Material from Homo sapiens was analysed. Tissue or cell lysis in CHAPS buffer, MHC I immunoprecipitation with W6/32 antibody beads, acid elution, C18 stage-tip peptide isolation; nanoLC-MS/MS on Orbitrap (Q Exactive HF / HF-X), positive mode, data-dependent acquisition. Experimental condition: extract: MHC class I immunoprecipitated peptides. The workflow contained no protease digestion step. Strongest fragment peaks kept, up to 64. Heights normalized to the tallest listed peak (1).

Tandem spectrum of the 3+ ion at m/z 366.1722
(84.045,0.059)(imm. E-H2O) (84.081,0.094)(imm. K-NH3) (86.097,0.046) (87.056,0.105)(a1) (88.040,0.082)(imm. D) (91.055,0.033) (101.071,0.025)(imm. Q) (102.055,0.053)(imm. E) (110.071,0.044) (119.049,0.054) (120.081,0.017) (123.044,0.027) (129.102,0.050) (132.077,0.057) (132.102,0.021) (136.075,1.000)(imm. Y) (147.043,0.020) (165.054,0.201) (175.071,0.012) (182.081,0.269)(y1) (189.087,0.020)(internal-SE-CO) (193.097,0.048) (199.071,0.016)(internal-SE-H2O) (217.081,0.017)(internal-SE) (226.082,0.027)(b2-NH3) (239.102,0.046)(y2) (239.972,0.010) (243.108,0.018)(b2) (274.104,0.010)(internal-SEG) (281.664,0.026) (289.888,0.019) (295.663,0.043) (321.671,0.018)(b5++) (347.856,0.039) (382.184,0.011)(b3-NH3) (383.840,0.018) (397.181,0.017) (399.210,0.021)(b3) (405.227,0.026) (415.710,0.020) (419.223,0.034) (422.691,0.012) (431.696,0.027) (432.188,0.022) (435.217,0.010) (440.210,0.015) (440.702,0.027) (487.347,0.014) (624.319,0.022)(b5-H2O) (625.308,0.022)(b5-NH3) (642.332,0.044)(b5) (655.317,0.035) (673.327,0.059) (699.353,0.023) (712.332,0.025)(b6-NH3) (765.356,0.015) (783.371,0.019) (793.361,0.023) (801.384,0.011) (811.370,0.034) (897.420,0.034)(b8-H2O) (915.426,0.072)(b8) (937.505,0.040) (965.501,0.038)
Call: NQRKDSEGY
P(correct): 99%
PTMs: none
Monoisotopic mass: 1095.4945 Da
Intensity explained: 62%
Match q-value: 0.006
From protein: Striatin-interacting protein 1 (STRIP1, Q5VSL9)
Protein's organism: Homo sapiens